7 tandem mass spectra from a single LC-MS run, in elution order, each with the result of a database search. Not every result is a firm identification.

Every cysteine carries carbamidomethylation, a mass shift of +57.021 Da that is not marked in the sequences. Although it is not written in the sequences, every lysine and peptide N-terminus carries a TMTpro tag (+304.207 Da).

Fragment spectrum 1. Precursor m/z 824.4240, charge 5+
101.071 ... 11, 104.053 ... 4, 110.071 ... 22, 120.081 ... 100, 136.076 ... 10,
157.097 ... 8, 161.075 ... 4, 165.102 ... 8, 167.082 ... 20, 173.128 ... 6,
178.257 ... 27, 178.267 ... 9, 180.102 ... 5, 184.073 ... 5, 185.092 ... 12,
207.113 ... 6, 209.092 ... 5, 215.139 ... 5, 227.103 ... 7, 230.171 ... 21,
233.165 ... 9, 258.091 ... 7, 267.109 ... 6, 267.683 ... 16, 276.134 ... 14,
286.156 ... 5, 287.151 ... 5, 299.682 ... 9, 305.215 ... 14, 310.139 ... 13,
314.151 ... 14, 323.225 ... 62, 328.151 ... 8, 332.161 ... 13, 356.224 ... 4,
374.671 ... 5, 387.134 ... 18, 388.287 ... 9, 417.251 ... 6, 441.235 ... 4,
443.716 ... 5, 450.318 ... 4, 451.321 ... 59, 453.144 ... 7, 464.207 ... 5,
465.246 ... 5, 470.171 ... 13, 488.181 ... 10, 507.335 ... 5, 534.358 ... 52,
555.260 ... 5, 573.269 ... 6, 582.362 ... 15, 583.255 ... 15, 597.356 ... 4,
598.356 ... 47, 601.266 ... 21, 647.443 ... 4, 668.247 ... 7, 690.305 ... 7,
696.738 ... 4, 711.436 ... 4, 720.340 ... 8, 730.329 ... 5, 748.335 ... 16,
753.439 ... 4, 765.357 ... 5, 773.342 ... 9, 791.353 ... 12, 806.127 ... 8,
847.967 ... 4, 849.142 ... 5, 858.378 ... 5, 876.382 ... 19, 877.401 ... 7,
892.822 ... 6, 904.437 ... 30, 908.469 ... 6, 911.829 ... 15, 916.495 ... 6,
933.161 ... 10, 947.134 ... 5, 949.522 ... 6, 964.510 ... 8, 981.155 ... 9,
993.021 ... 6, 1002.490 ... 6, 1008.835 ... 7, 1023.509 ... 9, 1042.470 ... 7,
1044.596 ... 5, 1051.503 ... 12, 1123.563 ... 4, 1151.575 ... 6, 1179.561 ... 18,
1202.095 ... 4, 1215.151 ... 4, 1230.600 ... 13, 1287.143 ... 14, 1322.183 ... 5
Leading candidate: FRCPETLFQPSFIGMESAGIHETTYNSIM[+15.9949]K as its M+2 isotope, probability 55%; else other, probability 45%
Peak annotations:
| m/z | ion |
|---|---|
| 451.321 | y1 |
| 598.356 | y2 |
| 299.682 | y2^2+ |
| 711.436 | y3 |
| 356.224 | y3^2+ |
| 1151.575 | y18^2+ |
| 964.510 | b13^2+ |
| 993.021 | b14^2+ |
| 1202.095 | b18^2+ |
| 1230.600 | b19^2+ |
| 1287.143 | b20^2+ |
| 947.134 | b22^3+ |
| 534.358 | y2-64 |
| 267.683 | y2-64^2+ |
| 647.443 | y3-64 |
| 310.139 | int. PET-18 |
| 314.151 | int. PSF-18 |
| 328.151 | int. PET |
| 332.161 | int. PSF |
| 387.134 | int. CPE |
| 441.235 | int. PETL |
| 488.181 | int. CPET |
| 101.071 | imm Q |
| 104.053 | imm M |
| 110.071 | imm H |
| 120.081 | imm F |
| 136.076 | imm Y |
| 305.215 | whole tag |

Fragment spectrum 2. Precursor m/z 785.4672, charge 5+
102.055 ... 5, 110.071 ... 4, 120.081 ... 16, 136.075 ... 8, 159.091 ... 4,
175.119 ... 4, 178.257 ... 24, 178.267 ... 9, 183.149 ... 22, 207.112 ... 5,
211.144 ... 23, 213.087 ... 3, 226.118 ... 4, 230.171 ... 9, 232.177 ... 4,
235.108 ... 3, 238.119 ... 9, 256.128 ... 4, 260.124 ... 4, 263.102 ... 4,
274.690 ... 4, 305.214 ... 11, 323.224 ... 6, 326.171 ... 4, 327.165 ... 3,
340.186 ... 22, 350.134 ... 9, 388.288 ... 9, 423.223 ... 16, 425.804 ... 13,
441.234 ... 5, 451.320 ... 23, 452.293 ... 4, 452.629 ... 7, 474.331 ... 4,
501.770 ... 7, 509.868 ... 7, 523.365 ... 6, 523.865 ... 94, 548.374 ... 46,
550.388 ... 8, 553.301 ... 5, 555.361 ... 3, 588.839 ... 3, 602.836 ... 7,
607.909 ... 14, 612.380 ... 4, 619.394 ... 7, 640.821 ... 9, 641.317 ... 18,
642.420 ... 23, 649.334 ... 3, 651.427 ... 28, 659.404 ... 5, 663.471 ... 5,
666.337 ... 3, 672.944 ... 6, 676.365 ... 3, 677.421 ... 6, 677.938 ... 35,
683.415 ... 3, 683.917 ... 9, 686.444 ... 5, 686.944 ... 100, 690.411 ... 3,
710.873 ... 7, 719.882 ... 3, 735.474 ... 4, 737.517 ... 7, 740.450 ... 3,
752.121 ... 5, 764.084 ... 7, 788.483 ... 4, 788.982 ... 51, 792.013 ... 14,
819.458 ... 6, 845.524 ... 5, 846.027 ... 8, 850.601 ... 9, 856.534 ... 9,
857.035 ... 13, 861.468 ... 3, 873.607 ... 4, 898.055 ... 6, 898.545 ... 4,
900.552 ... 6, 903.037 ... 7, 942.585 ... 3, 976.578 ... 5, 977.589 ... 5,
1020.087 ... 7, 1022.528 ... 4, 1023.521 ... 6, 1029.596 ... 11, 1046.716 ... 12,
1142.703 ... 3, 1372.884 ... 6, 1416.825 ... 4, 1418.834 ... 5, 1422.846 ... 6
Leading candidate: KLPVPASAPLETASFDLPIEQKEPK as its M+1 isotope, probability 99%
Share of listed intensity explained: 73%
Protein match: Cardiomyopathy-associated protein 5 (Cmya5, Q70KF4)
Location: 1742-1766
Residues whose order the peaks leave open: P5-A6, T12-A13
Peak annotations:
| m/z | ion |
|---|---|
| 451.320 | y1 |
| 548.374 | y2 |
| 274.690 | y2^2+ |
| 677.421 | y3 |
| 555.361 | y4^2+ |
| 619.394 | y5^2+ |
| 683.917 | y6^2+ |
| 740.450 | y7^2+ |
| 788.982 | y8^2+ |
| 845.524 | y9^2+ |
| 903.037 | y10^2+ |
| 976.578 | y11^2+ |
| 1020.087 | y12^2+ |
| 737.517 | b1 |
| 850.601 | b2 |
| 425.804 | b2^2+ |
| 474.331 | b3^2+ |
| 1046.716 | b4 |
| 523.865 | b4^2+ |
| 607.909 | b6^2+ |
| 651.427 | b7^2+ |
| 1372.884 | b8 |
| 686.944 | b8^2+ |
| 735.474 | b9^2+ |
| 792.013 | b10^2+ |
| 856.534 | b11^2+ |
| 942.585 | b13^2+ |
| 659.404 | y3-18 |
| 642.420 | b7-18^2+ |
| 677.938 | b8-18^2+ |
| 898.055 | b12-18^2+ |
| 898.545 | b12-17^2+ |
| 977.589 | b14-17^2+ |
| 183.149 | int. LP-28 |
| 207.112 | int. SF-28 |
| 211.144 | int. LP |
| 235.108 | int. SF |
| 238.119 | int. PAS-18 |
| 256.128 | int. PAS |
| 260.124 | int. TAS |
| 263.102 | int. FD |
| 326.171 | int. DLP |
| 327.165 | int. PASA |
| 340.186 | int. PLE |
| 350.134 | int. SFD |
| 441.234 | int. PLET |
| 690.411 | int. EQK |
| 819.458 | int. EQKE |
| 900.552 | int. PIEQK |
| 1029.596 | int. PIEQKE |
| 102.055 | imm E |
| 120.081 | imm F |
| 305.214 | whole tag |
| 846.027 | y9^2+ 13C |
| 857.035 | b11^2+ 13C |

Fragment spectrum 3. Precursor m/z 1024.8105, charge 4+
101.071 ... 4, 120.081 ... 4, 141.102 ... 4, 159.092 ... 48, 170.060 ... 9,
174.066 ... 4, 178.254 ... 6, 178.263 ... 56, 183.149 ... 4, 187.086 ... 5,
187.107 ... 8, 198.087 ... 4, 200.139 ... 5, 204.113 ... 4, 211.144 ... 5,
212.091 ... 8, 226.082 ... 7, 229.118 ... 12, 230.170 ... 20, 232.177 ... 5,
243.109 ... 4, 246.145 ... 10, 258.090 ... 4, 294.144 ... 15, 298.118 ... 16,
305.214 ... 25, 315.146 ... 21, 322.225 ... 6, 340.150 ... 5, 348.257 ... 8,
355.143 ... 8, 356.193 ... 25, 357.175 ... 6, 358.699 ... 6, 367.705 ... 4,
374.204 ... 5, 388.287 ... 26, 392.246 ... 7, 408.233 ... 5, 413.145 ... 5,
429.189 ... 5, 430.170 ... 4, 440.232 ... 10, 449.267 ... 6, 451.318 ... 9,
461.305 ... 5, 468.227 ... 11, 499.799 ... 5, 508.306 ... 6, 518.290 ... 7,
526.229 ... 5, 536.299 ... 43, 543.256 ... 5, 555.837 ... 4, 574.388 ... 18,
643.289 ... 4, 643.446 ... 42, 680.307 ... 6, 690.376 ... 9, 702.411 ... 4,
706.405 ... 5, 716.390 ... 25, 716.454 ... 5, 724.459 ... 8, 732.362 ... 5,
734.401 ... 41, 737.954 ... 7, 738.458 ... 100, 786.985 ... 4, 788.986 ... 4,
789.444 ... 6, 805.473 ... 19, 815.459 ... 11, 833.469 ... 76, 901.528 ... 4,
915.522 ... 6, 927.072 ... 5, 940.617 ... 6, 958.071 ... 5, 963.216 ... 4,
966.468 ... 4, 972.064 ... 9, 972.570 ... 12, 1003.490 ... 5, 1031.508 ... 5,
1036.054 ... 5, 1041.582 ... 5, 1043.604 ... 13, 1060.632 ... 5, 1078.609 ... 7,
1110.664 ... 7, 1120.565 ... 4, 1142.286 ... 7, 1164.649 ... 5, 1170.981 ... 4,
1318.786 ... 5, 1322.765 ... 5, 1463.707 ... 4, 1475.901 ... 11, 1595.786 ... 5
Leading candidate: SGSPTVPIKPPCIPN[+0.9840]GKENFSGGTSLWQNI, probability 60%; else SGSPTVPIKPPCIPNGKENFSGGTSLWQNI as its M+1 isotope, probability 25%; else other, probability 15%
Deamidation and a 13C precursor both add about 1 Da.
Protein match: Calcium/calmodulin-dependent protein kinase type II subunit delta (Camk2d, Q6PHZ2)
Location: 470-499
Peak annotations under the best match:
| m/z | ion |
|---|---|
| 246.145 | y2 |
| 374.204 | y3 |
| 392.246 | b1 |
| 449.267 | b2 |
| 536.299 | b3 |
| 734.401 | b5 |
| 833.469 | b6 |
| 1043.604 | b8 |
| 1475.901 | b9 |
| 738.458 | b9^2+ |
| 786.985 | b10^2+ |
| 915.522 | b12^2+ |
| 972.064 | b13^2+ |
| 1322.765 | b17^2+ |
| 963.216 | b19^3+ |
| 229.118 | y2-17 |
| 356.193 | y3-18 |
| 357.175 | y3-17 |
| 543.256 | y4-17 |
| 518.290 | b3-18 |
| 716.390 | b5-18 |
| 815.459 | b6-18 |
| 508.306 | a3 |
| 706.405 | a5 |
| 805.473 | a6 |
| 183.149 | int. PI-28 |
| 211.144 | int. PI |
| 243.109 | int. QN |
| 258.090 | int. PC |
| 315.146 | int. WQ |
| 355.143 | int. PPC |
| 429.189 | int. WQN |
| 468.227 | int. PPCI |
| 643.446 | int. PIK |
| 680.307 | int. PPCIPN[+0.9840] |
| 702.411 | int. PN[+0.9840]GK |
| 940.617 | int. PTVPIK |
| 101.071 | imm Q |
| 120.081 | imm F |
| 159.092 | imm W |
| 305.214 | whole tag |
| 972.570 | b13^2+ 13C |

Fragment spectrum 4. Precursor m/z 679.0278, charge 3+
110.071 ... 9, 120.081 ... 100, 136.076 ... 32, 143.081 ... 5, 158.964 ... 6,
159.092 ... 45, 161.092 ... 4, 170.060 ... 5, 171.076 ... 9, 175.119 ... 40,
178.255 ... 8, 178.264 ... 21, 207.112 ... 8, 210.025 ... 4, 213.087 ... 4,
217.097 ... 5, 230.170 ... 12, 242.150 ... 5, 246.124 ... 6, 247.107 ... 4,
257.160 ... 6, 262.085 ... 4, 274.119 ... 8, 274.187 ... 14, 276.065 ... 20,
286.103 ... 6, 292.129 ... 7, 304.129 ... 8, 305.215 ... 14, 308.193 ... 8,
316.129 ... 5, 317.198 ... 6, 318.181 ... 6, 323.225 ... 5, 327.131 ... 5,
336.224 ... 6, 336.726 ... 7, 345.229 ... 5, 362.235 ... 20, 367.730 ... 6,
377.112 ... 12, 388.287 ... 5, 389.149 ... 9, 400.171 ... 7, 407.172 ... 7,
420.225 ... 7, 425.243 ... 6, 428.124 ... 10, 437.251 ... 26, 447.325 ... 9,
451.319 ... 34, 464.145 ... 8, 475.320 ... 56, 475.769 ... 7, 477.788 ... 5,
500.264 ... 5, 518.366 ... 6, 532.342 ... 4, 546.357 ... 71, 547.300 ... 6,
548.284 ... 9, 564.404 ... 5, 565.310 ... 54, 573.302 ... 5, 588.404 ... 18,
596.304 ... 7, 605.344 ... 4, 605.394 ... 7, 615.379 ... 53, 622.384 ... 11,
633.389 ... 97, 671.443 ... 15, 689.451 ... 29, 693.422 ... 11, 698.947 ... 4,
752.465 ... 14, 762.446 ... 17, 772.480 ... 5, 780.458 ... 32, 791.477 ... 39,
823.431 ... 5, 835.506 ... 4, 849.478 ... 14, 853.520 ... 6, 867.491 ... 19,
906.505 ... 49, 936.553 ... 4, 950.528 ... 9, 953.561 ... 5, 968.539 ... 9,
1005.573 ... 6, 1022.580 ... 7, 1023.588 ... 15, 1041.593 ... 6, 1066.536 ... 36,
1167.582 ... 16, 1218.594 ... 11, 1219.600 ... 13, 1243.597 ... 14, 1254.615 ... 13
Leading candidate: GLASFSTCDLIQYVR as its M+1 isotope, probability 99%
Share of listed intensity explained: 65%
Protein match: Collagen alpha-6(VI) chain (Col6a6, Q8C6K9)
Location: 1724-1738
Residues whose order the peaks leave open: none
Peak annotations:
| m/z | ion |
|---|---|
| 175.119 | y1 |
| 274.187 | y2 |
| 437.251 | y3 |
| 565.310 | y4 |
| 791.477 | y6 |
| 906.505 | y7 |
| 1066.536 | y8 |
| 1167.582 | y9 |
| 1254.615 | y10 |
| 362.235 | b1 |
| 475.320 | b2 |
| 546.357 | b3 |
| 633.389 | b4 |
| 780.458 | b5 |
| 867.491 | b6 |
| 968.539 | b7 |
| 1243.597 | b9 |
| 257.160 | y2-17 |
| 420.225 | y3-17 |
| 547.300 | y4-18 |
| 548.284 | y4-17 |
| 615.379 | b4-18 |
| 762.446 | b5-18 |
| 849.478 | b6-18 |
| 950.528 | b7-18 |
| 447.325 | a2 |
| 518.366 | a3 |
| 605.394 | a4 |
| 752.465 | a5 |
| 242.150 | int. IQ |
| 262.085 | int. TC |
| 276.065 | int. CD |
| 292.129 | int. QY |
| 377.112 | int. TCD |
| 389.149 | int. CDL |
| 464.145 | int. STCD |
| 120.081 | imm F |
| 136.076 | imm Y |
| 305.215 | whole tag |

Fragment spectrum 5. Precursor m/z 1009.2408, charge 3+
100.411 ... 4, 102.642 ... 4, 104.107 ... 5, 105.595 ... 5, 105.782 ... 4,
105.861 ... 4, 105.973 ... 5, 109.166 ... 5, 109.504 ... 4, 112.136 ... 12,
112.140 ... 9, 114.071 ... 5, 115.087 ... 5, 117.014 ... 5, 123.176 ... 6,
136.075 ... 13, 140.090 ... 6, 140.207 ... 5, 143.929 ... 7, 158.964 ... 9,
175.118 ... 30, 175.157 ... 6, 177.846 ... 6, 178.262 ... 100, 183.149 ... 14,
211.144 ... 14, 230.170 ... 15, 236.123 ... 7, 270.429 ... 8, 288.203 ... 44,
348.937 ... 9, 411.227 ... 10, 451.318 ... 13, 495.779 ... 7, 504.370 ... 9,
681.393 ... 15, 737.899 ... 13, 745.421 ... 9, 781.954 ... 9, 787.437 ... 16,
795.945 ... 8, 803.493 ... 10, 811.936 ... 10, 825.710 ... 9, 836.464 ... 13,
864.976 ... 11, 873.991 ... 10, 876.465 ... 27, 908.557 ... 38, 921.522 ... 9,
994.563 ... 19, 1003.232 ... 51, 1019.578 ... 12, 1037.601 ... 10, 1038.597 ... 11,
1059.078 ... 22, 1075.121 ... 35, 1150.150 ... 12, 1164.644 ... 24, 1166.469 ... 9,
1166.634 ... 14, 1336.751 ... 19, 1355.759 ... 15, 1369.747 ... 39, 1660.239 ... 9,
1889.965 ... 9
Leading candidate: NRWDRPLFTVVGLEEPLPLAEIR as its M+1 isotope, probability 90%
Share of listed intensity explained: 42%
Protein match: Protein KTI12 homolog (Kti12, Q9D1R2)
Location: 220-242
Residues whose order the peaks leave open: N1-D4, R5-V11, G12-L13, P16-E21
Peak annotations:
| m/z | ion |
|---|---|
| 175.118 | y1 |
| 288.203 | y2 |
| 908.557 | y8 |
| 1037.601 | y9 |
| 1166.634 | y10 |
| 1336.751 | y12 |
| 1075.121 | y19^2+ |
| 876.465 | b4 |
| 994.563 | b14^2+ |
| 1059.078 | b15^2+ |
| 681.393 | y6-17 |
| 1019.578 | y9-18 |
| 836.464 | b11-17^2+ |
| 864.976 | b12-17^2+ |
| 921.522 | b13-17^2+ |
| 1003.232 | prec-17^3+ |
| 411.227 | int. PLAE |
| 1038.597 | y9 13C |

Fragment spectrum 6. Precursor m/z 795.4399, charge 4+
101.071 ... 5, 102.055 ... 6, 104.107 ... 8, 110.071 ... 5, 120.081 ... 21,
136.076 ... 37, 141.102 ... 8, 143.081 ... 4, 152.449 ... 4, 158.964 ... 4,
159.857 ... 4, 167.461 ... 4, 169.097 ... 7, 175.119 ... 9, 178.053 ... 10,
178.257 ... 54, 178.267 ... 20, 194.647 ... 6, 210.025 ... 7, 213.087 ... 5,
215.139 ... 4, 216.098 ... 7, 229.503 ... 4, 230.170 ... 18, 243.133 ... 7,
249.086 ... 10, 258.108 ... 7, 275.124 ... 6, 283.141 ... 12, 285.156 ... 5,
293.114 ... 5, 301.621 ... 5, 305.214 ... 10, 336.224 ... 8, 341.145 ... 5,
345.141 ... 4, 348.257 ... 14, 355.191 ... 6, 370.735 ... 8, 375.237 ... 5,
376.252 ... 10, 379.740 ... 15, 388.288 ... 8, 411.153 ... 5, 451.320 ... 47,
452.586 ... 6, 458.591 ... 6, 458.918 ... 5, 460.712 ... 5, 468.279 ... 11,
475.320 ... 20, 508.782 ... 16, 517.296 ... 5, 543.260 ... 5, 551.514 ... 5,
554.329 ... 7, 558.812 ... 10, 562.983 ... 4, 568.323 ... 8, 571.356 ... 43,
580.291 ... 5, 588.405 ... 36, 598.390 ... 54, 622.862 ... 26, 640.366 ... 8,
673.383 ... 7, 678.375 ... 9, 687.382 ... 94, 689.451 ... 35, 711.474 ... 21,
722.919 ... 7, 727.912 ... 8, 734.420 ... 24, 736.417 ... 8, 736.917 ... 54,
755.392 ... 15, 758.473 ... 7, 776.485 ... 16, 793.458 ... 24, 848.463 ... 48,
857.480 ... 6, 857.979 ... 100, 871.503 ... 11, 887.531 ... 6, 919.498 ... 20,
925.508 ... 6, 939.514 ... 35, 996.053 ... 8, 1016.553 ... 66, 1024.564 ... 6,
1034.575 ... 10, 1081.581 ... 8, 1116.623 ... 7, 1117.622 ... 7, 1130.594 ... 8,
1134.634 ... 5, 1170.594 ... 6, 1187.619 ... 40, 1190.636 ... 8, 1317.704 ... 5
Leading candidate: YTADGKEVLEYLGNPANYPVSIR as its M+1 isotope, probability 90%
Share of listed intensity explained: 54%
Protein match: Trafficking protein particle complex subunit 4 (Trappc4, Q9ES56)
Location: 75-97
Residues whose order the peaks leave open: T2-A3, G5-K6, P19-V20, S21-I22
Peak annotations:
| m/z | ion |
|---|---|
| 175.119 | y1 |
| 375.237 | y3 |
| 571.356 | y5 |
| 734.420 | y6 |
| 848.463 | y7 |
| 919.498 | y8 |
| 1016.553 | y9 |
| 508.782 | y9^2+ |
| 1130.594 | y10 |
| 1187.619 | y11 |
| 468.279 | b1 |
| 640.366 | b3 |
| 755.392 | b4 |
| 622.862 | b6^2+ |
| 687.382 | b7^2+ |
| 736.917 | b8^2+ |
| 793.458 | b9^2+ |
| 857.979 | b10^2+ |
| 939.514 | b11^2+ |
| 996.053 | b12^2+ |
| 1024.564 | b13^2+ |
| 1081.581 | b14^2+ |
| 554.329 | y5-17 |
| 1170.594 | y11-17 |
| 678.375 | b7-18^2+ |
| 727.912 | b8-18^2+ |
| 141.102 | int. PA-28 |
| 169.097 | int. PA |
| 215.139 | int. LE-28 |
| 243.133 | int. LE |
| 283.141 | int. NPA |
| 285.156 | int. LGN |
| 293.114 | int. EY |
| 345.141 | int. TADG |
| 543.260 | int. PANYP |
| 102.055 | imm E |
| 136.076 | imm Y |
| 305.214 | whole tag |

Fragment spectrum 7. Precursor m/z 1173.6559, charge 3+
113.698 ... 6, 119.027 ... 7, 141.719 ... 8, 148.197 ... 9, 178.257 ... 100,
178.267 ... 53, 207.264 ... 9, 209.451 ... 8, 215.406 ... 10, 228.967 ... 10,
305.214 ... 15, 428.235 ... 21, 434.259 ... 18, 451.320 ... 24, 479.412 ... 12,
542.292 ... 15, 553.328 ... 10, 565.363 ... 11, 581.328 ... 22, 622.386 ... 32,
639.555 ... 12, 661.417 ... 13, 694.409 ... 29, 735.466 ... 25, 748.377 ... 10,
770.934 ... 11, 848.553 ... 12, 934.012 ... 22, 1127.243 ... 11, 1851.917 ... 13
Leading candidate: EFIYYADVKEPESFPFVILGNK as its M+1 isotope, probability 90%
Share of listed intensity explained: 42%
Residues whose order the peaks leave open: Y4-E10, P11-V17
Peak annotations:
| m/z | ion |
|---|---|
| 451.320 | y1 |
| 565.363 | y2 |
| 622.386 | y3 |
| 735.466 | y4 |
| 848.553 | y5 |
| 434.259 | b1 |
| 581.328 | b2 |
| 694.409 | b3 |
| 934.012 | b10^2+ |
| 553.328 | a2 |
| 661.417 | int. VKE |
| 305.214 | whole tag |

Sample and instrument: The biological material was derived from Mus musculus. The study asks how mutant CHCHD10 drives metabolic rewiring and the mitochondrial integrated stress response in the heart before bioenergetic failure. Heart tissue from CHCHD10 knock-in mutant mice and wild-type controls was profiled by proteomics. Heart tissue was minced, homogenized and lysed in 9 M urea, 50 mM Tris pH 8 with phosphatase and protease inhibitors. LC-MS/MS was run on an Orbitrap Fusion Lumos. The protein sample was treated with trypsin for digestion. Spectra from Orbitrap Fusion Lumos, fragmentation method HCD.